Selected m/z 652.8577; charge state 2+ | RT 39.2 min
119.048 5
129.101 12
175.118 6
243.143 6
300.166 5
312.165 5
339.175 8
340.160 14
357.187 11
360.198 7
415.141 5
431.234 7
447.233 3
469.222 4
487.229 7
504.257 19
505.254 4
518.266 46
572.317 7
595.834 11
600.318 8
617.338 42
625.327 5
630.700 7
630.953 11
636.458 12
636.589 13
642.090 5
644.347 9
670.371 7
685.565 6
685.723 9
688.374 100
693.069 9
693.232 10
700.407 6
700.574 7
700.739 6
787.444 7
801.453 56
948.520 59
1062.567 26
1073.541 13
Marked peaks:
ion	m/z
b5	688.374
y9	948.520
y8	801.453
y5	518.266
b4	617.338
y10	1062.567
b3	504.257
b2-NH3	340.160
b2	357.187
parent-NH3++	644.347
b2-H2O	339.175
y4	431.234
b3-NH3	487.229
y3	360.198
b6	787.444
y1	175.118
y6-H2O++	300.166
Leading candidate: K(gg)NFIAVSAANR 0.99
Elemental formula: C56H93N19O17
Calculated mass: 1303.6997 Da
Share of listed intensity explained: 68%
Cleavages seen: 9 of 10
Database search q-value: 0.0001
Source protein: Myosin light chain kinase 2, skeletal/cardiac muscle (Mylk2, Q8VCR8)
Position in protein: 588-598
Taxon: Mus musculus

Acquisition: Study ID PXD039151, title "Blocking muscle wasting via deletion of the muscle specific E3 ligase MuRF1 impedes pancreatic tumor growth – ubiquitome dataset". Sample organism: Mus musculus. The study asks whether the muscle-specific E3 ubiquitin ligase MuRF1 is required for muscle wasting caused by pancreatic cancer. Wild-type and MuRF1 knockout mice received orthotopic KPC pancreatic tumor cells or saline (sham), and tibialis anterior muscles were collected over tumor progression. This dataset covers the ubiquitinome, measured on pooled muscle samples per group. Tibialis anterior muscles pooled per group (3-6 mice), proteins extracted and trypsin digested, diGly (K-ε-GG) peptides enriched with the PTMScan Ubiquitin Remnant Motif kit, LC-MS/MS on Orbitrap Fusion Lumos. Sample conditions: material: tibialis anterior muscle (pooled); extract: diGly (K-ε-GG) ubiquitin remnant peptide enrichment. Enzyme used for proteolysis: trypsin. Acquired on Orbitrap Fusion Lumos with HCD.